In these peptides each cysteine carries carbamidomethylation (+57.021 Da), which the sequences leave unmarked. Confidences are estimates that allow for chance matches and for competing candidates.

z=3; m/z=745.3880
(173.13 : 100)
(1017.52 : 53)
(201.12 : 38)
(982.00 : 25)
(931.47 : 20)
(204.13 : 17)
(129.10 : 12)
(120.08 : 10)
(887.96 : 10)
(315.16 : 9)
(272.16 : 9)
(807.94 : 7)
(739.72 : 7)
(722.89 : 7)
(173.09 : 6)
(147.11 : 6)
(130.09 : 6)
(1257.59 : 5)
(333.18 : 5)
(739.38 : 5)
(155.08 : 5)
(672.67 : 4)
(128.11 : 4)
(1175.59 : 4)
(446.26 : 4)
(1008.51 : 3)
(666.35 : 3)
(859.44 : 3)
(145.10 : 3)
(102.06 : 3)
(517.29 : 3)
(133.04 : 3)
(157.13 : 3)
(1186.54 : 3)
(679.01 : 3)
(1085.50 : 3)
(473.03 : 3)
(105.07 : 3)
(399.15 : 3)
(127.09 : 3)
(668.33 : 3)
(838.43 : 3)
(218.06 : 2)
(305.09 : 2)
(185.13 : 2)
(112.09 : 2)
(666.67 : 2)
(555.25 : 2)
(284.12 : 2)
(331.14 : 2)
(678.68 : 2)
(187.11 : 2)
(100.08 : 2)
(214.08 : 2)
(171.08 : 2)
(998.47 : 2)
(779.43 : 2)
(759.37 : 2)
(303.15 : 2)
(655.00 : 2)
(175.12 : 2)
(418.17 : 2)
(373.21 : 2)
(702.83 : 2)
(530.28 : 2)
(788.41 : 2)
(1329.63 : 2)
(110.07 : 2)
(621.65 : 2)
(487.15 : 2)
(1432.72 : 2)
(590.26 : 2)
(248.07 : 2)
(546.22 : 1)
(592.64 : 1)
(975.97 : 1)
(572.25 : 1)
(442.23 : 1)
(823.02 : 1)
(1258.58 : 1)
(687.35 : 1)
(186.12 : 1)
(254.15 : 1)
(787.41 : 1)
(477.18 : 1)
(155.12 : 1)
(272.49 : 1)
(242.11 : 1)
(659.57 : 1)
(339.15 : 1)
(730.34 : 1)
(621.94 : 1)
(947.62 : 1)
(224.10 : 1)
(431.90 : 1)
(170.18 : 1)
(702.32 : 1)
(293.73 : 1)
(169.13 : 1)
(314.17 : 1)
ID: SIATSCGILRPGEDFIALEGK [99%]
Formula: C97H160N26O32S
Mass error: +0.4 ppm
Share of listed intensity explained: 82%
Source protein: Calcium-transporting ATPase (Bma-mca-3, A0A0J9XRD9)
Residues: 695-715
Neutral mass: 2233.142 Da
Order not shown by the fragments: S1-I2, P11-I16
Ions assigned:
a2: 173.13
y19++: 1017.52
b2: 201.12
y18++: 982.00
y17++: 931.47
y2: 204.13
y1-H2O: 129.10
imm. F: 120.08
y16++: 887.96
y3-H2O: 315.16
b3: 272.16
y15++: 807.94
parent-H2O+++ M+1: 739.72
y13++: 722.89
internal-AT: 173.09
y1: 147.11
y1-NH3: 130.09
y3: 333.18
parent-H2O+++: 739.38
internal-PG: 155.08
y11: 1175.59
y4: 446.26
y19-H2O++: 1008.51
y12++: 666.35
internal-AT-CO: 145.10
imm. E: 102.06
y5: 517.29
imm. C(cam): 133.04
internal-IA-CO: 157.13
y19+++ M+1: 679.01
internal-PGED: 399.15
internal-PG-CO: 127.09
internal-CG: 218.06
internal-SCG: 305.09
internal-IA: 185.13
imm. R-NH3: 112.09
internal-PGE: 284.12
internal-CGI: 331.14
y19+++: 678.68
y2-NH3: 187.11
y14++: 779.43
y18+++: 655.00
internal-SCGI: 418.17
b4: 373.21
b10++: 530.28
internal-SC: 248.07
internal-PGEDF: 546.22
b5-H2O: 442.23
y2-H2O: 186.12
b3-H2O: 254.15
internal-ALE: 314.17

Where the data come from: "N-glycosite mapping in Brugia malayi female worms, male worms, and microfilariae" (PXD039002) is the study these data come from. The sample analysed here came from Brugia malayi. Conditions of this sample: material: whole worms; time: adult male; treatment: PNGase F deglycosylation in 18O water; extract: total tryptic peptides (no enrichment). Proteolysis was carried out with trypsin. What were the spectra measured on? Q Exactive.